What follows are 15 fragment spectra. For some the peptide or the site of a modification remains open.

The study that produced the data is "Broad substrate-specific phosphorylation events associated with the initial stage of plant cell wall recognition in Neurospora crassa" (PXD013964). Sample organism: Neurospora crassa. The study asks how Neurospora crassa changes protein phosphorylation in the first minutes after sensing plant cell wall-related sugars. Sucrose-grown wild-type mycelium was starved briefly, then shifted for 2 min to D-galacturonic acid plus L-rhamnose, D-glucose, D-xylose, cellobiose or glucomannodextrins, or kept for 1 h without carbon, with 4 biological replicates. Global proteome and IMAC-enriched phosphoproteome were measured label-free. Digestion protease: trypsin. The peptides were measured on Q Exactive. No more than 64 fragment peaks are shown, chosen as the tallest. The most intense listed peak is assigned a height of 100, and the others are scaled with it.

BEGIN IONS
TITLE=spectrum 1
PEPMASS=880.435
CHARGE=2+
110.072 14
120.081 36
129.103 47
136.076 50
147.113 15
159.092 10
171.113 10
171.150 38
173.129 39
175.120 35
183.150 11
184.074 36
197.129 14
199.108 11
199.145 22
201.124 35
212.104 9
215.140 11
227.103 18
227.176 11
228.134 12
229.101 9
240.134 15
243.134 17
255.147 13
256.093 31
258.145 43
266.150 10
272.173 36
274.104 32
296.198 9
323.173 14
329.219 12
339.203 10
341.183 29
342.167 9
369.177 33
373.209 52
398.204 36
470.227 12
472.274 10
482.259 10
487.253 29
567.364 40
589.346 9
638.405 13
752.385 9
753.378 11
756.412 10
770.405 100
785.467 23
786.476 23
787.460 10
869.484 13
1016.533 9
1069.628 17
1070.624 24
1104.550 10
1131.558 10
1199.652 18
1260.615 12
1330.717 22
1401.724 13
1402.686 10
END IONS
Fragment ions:
- y7, 770.405
- y3, 373.209
- y1-18, 129.103
- y2-18, 258.145
- imm(F), 120.081
- internal PSVN, 398.204
- b4-18, 369.177
- b3, 274.104
- b3-18, 256.093
- y4, 487.253
- y1, 147.113
- y4-17, 470.227
- y11, 1260.615
- y7-17, 753.378
- b5-18, 482.259
Leading candidate: EGSLLEDFVPSVNPEK (0.90)

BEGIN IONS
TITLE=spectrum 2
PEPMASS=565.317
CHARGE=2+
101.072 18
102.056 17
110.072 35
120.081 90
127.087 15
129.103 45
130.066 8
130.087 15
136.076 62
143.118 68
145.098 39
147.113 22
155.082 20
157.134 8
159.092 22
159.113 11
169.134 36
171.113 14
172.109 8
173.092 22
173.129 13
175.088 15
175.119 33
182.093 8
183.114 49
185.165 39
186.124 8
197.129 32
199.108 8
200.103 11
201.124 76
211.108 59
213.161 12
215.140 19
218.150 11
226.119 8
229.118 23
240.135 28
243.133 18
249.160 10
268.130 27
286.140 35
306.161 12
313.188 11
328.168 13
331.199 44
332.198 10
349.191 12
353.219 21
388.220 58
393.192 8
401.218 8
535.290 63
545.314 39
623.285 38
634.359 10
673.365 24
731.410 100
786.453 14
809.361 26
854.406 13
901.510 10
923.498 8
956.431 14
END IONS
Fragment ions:
- y7, 731.410
- imm(F), 120.081
- a2, 201.124
- y5, 535.290
- b2-18, 211.108
- y4, 388.220
- y1-18, 129.103
- y3, 331.199
- b3, 286.140
- b3-18, 268.130
- b2, 229.118
- y1, 147.113
- a1, 102.056
- y1-17, 130.087
- y3-18, 313.188
- y6, 634.359
- y9, 901.510
- internal PVFG, 401.218
Leading candidate: EVGIPVFGPSK (0.99)

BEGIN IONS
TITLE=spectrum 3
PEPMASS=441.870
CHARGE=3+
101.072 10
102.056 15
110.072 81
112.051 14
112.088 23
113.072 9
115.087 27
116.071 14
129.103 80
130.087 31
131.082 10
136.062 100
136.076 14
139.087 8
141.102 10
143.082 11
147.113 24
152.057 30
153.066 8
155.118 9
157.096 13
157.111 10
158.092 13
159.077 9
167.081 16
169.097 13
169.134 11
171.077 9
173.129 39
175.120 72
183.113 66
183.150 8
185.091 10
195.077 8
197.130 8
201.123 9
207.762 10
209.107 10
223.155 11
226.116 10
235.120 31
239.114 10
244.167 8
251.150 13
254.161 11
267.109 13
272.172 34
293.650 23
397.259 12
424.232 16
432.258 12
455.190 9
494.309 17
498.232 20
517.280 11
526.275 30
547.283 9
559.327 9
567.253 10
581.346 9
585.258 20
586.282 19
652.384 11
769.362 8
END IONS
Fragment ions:
- imm(H), 110.072
- y1-18, 129.103
- y1-17, 130.087
- y1, 147.113
- y4, 494.309
- y3, 397.259
- y6, 652.384
- b2-98, 185.091
- y5, 581.346
Leading candidate: TT(ph)SNSTASPHIK (0.50); alternatively T(ph)TSNSTASPHIK (0.15); alternatively TTS(ph)NSTASPHIK (0.15); alternatively TTSNS(ph)TASPHIK (0.15)
Same sequence; the site is what is uncertain.

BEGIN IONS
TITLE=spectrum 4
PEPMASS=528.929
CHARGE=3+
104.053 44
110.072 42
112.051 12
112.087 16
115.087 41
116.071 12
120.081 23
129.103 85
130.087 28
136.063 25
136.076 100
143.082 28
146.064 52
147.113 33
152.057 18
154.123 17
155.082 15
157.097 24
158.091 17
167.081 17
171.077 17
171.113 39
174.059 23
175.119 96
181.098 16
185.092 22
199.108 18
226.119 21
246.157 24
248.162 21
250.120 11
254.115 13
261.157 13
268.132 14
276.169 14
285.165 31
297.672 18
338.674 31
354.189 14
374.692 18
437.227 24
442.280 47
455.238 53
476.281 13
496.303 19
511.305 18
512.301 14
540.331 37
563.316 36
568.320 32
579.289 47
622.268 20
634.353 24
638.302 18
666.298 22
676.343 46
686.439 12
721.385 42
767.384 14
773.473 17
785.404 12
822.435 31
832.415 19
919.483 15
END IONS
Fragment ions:
- y1, 175.119
- b4-98, 455.238
- y7, 721.385
- y5, 563.316
- b5-98, 568.320
- y8, 822.435
- b2, 285.165
- y6, 634.353
- b5, 666.298
- a5, 638.302
- y1-17, 158.091
- imm(R-17), 112.087
- y9, 919.483
- y2, 276.169
- b3-98, 354.189
- y4, 476.281
Leading candidate: RQS(ph)TIPTSASTVTR (0.80); alternatively RQST(ph)IPTSASTVTR (0.20)
Same sequence; the site is what is uncertain.

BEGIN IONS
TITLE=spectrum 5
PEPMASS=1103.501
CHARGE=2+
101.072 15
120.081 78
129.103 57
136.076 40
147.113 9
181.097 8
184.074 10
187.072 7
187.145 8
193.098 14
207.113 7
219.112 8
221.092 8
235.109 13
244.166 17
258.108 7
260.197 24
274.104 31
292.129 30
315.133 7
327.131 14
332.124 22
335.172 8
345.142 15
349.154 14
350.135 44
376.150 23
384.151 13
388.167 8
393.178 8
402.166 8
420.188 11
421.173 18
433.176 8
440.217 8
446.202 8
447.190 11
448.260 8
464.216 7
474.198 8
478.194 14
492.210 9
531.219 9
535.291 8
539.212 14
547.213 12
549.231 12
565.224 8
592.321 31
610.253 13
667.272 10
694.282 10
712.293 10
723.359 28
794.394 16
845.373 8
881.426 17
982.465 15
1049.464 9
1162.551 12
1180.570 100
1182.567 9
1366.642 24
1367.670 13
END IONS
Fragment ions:
- y12, 1180.570
- imm(F), 120.081
- b3, 350.135
- imm(Y), 136.076
- internal SDA, 274.104
- y6, 592.321
- internal YQ, 292.129
- y7, 723.359
- y2, 260.197
- y13, 1366.642
- b3-18, 332.124
- b4, 421.173
- y9, 881.426
- y8, 794.394
- y10, 982.465
- imm(Q), 101.072
- internal SDAA, 345.142
- internal GY-28, 193.098
- internal GYQ, 349.154
- b2, 235.109
- b6, 549.231
- y12-18, 1162.551
- internal AGYQ, 420.188
- b7-18, 694.282
- b7, 712.293
- b5, 492.210
- b6-18, 531.219
- b5-18, 474.198
- y5, 535.291
- a4, 393.178
- y4, 448.260
- internal GY, 221.092
- a2, 207.113
- internal DA, 187.072
- a5, 464.216
- internal DAA, 258.108
- internal DAAG, 315.133
Leading candidate: FSDAAGYQWPTTSAMGSGMKL (0.99)

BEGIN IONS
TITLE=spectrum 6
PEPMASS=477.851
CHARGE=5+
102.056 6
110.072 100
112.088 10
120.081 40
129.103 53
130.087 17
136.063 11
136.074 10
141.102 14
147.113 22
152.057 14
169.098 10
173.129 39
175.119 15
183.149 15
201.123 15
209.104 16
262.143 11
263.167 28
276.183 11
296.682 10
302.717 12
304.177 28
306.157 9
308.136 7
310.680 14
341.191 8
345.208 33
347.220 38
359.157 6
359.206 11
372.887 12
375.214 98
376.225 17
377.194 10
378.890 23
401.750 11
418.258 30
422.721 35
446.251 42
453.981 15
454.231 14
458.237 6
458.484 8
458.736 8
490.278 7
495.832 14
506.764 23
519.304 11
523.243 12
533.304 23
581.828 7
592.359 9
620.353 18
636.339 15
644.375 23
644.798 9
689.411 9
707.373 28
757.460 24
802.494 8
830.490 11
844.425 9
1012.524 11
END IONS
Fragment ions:
- imm(H), 110.072
- b3, 375.214
- y1-18, 129.103
- b4, 446.251
- imm(F), 120.081
- a3, 347.220
- y7(2+), 422.721
- a4, 418.258
- y6, 707.373
- b2, 304.177
- b10-98(2+), 533.304
- y9(2+), 506.764
- y1, 147.113
- y1-17, 130.087
- internal AH, 209.104
- y5, 636.339
- internal AP-28, 141.102
- y4, 523.243
- a2, 276.183
- y9, 1012.524
- y2, 262.143
- internal AP, 169.098
- internal PAHA, 377.194
- imm(R-17), 112.088
- y7, 844.425
- internal PAH, 306.157
- internal PSR, 341.191
- b9-17(2+), 490.278
- b11-98(2+), 581.828
- y3-17, 359.157
- y8(2+), 458.237
Leading candidate: RFAAPSRPLS(ph)PLPAHALFNDK (0.70); alternatively RFAAPS(ph)RPLSPLPAHALFNDK (0.25)
Same sequence; the site is what is uncertain.

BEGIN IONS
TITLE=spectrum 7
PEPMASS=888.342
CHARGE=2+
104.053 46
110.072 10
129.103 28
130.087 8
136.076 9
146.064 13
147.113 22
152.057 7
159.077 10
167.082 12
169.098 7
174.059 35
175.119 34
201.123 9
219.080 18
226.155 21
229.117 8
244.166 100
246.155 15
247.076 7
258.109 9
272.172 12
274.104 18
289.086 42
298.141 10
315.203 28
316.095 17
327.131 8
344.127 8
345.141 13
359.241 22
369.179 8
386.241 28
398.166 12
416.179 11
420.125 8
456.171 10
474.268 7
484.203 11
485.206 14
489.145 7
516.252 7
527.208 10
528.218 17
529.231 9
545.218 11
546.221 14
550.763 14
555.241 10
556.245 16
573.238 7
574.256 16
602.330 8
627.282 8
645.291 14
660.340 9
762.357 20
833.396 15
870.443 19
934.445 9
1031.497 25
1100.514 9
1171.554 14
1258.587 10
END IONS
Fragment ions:
- imm(M), 104.053
- b2, 289.086
- b1, 174.059
- y1, 175.119
- y9, 1031.497
- y3, 359.241
- y6, 762.357
- y7, 833.396
- y2, 246.155
- y10-98(2+), 550.763
- y11-98, 1171.554
- a1, 146.064
- y12-98, 1258.587
- y10-98, 1100.514
- y8, 934.445
- y5, 602.330
- b3, 420.125
- b4-18, 489.145
- y4, 474.268
- y9(2+), 516.252
Leading candidate: (ac)-MDMSAS(ph)PTAC(cam)QDLAR (0.99)

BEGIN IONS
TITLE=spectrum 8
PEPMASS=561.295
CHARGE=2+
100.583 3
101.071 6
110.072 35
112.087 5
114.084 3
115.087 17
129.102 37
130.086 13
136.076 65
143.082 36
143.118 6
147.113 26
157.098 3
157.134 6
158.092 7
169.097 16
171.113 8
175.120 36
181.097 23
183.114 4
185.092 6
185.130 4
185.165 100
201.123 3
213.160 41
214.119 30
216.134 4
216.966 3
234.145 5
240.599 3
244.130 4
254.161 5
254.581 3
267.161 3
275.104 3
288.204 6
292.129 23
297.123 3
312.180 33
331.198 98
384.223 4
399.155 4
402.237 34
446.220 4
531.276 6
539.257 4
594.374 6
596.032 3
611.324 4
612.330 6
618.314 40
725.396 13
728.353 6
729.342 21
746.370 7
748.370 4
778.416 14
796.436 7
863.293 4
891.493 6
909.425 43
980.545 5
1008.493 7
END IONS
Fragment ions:
- a2, 185.165
- y3, 331.198
- imm(Y), 136.076
- y8, 909.425
- b2, 213.160
- y6, 618.314
- y1-18, 129.102
- y4, 402.237
- y1, 147.113
- internal YQ, 292.129
- y7-17, 729.342
- internal AP, 169.097
- y1-17, 130.086
- y7, 746.370
- y9, 1008.493
- y7-18, 728.353
- imm(Q), 101.071
- internal PS, 185.092
- y5, 531.276
- y2, 234.145
- y2-18, 216.134
- y4-18, 384.223
- y8-18(2+), 446.220
- internal PS-28, 157.098
Leading candidate: IVYQSEAPSK (0.99)

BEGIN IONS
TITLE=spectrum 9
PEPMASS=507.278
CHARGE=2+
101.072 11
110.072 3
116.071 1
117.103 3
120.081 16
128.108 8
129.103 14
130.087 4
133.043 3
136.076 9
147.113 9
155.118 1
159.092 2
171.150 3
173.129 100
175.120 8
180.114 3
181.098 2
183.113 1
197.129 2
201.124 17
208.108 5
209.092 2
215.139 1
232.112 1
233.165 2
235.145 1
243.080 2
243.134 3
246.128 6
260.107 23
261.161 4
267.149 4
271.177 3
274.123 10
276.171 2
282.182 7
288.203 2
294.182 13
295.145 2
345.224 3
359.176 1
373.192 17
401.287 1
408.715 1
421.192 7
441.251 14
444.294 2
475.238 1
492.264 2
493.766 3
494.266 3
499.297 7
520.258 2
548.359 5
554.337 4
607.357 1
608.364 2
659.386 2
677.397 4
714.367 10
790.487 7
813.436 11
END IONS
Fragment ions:
- a2, 173.129
- internal VC(cam), 260.107
- b2, 201.124
- internal VC(cam)I, 373.192
- imm(F), 120.081
- y1-18, 129.103
- y3, 441.251
- y2, 294.182
- y6, 813.436
- internal C(cam)I, 274.123
- y5, 714.367
- y1, 147.113
- internal C(cam)IF, 421.192
- b3-18, 282.182
- internal C(cam)I-28, 246.128
- y1-17, 130.087
- y4, 554.337
- internal IF, 261.161
- internal FF-28, 267.149
- imm(C(cam)), 133.043
- internal IF-28, 233.165
- internal VC(cam)IF, 520.258
- internal FF, 295.145
- y2-18, 276.171
- internal VVC(cam), 359.176
- internal VC(cam)-28, 232.112
- b2-18, 183.113
Leading candidate: TVVC(cam)IFFK (0.99)

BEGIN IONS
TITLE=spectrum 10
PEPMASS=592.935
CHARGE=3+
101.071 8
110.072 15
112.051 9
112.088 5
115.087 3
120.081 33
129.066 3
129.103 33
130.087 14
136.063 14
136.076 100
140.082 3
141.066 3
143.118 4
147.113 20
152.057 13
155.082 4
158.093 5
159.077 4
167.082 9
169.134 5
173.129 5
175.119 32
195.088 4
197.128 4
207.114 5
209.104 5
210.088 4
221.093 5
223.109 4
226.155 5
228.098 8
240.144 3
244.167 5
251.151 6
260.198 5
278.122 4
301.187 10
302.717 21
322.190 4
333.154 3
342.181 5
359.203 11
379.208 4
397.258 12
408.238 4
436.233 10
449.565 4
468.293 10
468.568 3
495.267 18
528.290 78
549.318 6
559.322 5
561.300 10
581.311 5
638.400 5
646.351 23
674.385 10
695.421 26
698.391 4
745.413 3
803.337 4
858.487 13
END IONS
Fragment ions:
- imm(Y), 136.076
- y11-98(2+), 528.290
- y1-18, 129.103
- y7, 695.421
- y1, 147.113
- imm(H), 110.072
- y1-17, 130.087
- y8, 858.487
- y3, 397.258
- y4, 468.293
- internal GA-28, 101.071
- b3-18, 228.098
- internal HL, 251.151
- y2, 260.198
- internal AH, 209.104
- internal YG, 221.093
- y6, 638.400
- internal IAH, 322.190
- internal GT, 159.077
- internal GIAH, 379.208
- internal GA, 129.066
- internal GT-18, 141.066
Leading candidate: SGTSYGAGS(ph)AYGGIAHLK (0.65); alternatively SGTS(ph)YGAGSAYGGIAHLK (0.10); alternatively SGT(ph)SYGAGSAYGGIAHLK (0.05)
Same sequence; the site is what is uncertain.

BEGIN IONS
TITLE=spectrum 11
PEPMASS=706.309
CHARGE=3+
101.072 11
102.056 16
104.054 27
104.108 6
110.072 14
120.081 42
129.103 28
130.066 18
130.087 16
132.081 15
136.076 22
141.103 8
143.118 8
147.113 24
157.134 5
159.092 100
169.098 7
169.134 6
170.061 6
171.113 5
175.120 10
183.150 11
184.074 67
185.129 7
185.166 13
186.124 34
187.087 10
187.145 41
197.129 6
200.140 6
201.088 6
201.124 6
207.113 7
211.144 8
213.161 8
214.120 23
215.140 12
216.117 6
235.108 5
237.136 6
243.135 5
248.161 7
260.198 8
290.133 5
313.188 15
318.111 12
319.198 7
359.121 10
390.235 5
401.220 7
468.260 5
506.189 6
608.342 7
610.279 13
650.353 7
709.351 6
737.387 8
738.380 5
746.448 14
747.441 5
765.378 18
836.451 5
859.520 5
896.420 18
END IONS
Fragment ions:
- imm(W), 159.092
- imm(F), 120.081
- a2, 187.145
- y1-18, 129.103
- imm(M), 104.054
- y1, 147.113
- y6, 765.378
- y7, 896.420
- imm(E), 102.056
- y1-17, 130.087
- b2, 215.140
- internal MGE, 318.111
- internal DEN, 359.121
- y2, 260.198
- b3, 401.220
- y5, 650.353
- b2-18, 197.129
- internal DENF, 506.189
Leading candidate: TLWMGEMEGWMDENFIK (0.90)

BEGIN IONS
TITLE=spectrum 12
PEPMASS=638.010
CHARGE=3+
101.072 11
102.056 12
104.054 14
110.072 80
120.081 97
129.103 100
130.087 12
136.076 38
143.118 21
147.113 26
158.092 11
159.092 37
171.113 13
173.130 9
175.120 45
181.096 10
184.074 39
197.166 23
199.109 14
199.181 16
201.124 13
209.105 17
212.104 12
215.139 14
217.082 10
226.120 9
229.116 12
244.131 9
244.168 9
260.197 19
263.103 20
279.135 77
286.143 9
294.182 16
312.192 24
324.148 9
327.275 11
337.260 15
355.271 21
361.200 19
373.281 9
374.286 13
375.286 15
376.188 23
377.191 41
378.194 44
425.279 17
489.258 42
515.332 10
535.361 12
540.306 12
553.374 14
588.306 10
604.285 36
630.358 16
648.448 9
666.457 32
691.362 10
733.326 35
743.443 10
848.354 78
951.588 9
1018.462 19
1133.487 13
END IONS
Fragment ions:
- y6, 848.354
- y1, 175.120
- y3, 489.258
- imm(W), 159.092
- y4, 604.285
- y5, 733.326
- b6, 666.457
- internal LPT, 312.192
- b3, 355.271
- y8, 1018.462
- y2, 361.200
- internal ILPT, 425.279
- internal LPT-18, 294.182
- b3-18, 337.260
- b5, 553.374
- y9, 1133.487
- b5-18, 535.361
- internal PTLLD, 540.306
- imm(E), 102.056
- y1-17, 158.092
- imm(Q), 101.072
- a3, 327.275
- b9, 951.588
- internal LDG, 286.143
- b6-18, 648.448
Leading candidate: KILPTLLDGLDEDQWR (0.99)

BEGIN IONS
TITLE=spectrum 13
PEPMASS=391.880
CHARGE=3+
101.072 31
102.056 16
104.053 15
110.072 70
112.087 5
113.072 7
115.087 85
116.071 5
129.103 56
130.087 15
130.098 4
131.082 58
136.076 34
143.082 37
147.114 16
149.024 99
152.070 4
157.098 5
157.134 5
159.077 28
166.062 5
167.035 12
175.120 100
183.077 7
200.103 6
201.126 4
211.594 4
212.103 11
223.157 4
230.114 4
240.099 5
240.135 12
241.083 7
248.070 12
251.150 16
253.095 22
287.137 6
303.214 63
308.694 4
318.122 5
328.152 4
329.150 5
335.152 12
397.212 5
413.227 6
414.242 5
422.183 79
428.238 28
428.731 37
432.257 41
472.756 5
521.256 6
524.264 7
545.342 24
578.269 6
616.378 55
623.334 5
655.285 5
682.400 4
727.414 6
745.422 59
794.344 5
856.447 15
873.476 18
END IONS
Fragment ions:
- y1, 175.120
- a2, 115.087
- y2, 303.214
- y6, 745.422
- internal AS-28, 131.082
- y5, 616.378
- y3, 432.257
- b2, 143.082
- y7-17(2+), 428.731
- imm(Q), 101.072
- y7-18(2+), 428.238
- internal AS, 159.077
- y4, 545.342
- y7, 873.476
- imm(E), 102.056
- y7-17, 856.447
- b3-18, 212.103
- internal AQ, 200.103
- internal SAQ, 287.137
- y6-18, 727.414
- y3-18, 414.242
- imm(R-17), 112.087
- b3, 230.114
- y5(2+), 308.694
Leading candidate: AASAQEAIEKR (0.99)

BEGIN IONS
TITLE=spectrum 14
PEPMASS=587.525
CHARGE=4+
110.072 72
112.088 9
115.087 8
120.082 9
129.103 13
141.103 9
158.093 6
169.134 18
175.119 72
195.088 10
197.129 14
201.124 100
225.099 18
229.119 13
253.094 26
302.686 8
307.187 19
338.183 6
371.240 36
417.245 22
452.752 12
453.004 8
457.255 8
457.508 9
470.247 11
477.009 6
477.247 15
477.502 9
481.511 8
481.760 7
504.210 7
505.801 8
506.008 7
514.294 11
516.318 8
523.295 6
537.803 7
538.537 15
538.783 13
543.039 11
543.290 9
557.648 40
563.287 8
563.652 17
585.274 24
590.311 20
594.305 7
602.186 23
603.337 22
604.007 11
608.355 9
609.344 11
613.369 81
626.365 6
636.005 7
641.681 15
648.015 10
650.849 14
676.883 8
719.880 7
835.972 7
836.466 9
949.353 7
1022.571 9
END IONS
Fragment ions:
- a2, 201.124
- imm(H), 110.072
- y1, 175.119
- y3, 371.240
- b2, 229.119
- y6-17, 609.344
- imm(R-17), 112.088
- y6-18, 608.355
- y10-18(2+), 563.287
- b8, 949.353
- y1-17, 158.093
- y10-98(2+), 523.295
- y6, 626.365
Leading candidate: DIDHGMIS(ph)VRPPS(ph)RPASPVR (0.45); alternatively DIDHGMIS(ph)VRPPSRPAS(ph)PVR (0.30); alternatively DIDHGMISVRPPS(ph)RPAS(ph)PVR (0.15)
Same sequence; the site is what is uncertain.

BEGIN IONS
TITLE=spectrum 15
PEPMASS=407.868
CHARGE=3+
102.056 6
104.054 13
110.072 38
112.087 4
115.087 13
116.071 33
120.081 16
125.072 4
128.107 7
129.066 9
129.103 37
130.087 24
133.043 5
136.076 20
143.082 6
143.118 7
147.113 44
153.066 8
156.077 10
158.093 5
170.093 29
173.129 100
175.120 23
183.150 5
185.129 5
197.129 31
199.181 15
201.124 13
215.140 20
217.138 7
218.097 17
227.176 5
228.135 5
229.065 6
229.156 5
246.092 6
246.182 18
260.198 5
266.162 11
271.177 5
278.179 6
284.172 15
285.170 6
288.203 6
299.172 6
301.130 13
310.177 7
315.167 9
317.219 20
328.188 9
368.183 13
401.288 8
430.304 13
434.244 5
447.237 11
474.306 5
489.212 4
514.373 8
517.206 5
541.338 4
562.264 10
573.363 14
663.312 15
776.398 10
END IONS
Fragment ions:
- a2, 173.129
- y1, 147.113
- imm(H), 110.072
- y1-18, 129.103
- y1-17, 130.087
- imm(Y), 136.076
- y5, 663.312
- y2, 284.172
- b2, 201.124
- imm(M), 104.054
- y3, 447.237
- y2-18, 266.162
- y4, 562.264
- y6, 776.398
- b3, 315.167
- internal TDYH, 517.206
Leading candidate: SLNMLTDYHK (0.99)